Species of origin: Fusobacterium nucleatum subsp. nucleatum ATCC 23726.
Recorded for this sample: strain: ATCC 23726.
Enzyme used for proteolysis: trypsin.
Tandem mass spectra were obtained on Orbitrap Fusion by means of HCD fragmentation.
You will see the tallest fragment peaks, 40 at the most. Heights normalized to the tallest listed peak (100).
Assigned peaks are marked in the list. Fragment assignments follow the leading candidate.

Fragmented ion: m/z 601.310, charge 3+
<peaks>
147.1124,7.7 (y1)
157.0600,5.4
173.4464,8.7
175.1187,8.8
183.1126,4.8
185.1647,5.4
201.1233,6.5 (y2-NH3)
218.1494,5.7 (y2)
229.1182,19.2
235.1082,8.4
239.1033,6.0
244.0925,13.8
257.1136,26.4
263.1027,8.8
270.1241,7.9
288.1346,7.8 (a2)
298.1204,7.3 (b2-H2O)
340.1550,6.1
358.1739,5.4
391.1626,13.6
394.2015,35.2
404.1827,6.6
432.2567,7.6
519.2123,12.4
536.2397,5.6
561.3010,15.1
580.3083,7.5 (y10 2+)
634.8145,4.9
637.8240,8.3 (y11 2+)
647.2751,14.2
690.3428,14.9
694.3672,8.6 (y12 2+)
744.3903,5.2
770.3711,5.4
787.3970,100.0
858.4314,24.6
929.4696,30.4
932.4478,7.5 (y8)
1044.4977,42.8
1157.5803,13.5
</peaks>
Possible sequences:
1. EWVIDVKDHEGYLAK, 0.90
Matched intensity: 12% | Cleavages seen: 6 of 14 | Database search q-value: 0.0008 | Stretches of unproven order: E1-V3, V6-K7, D8-L13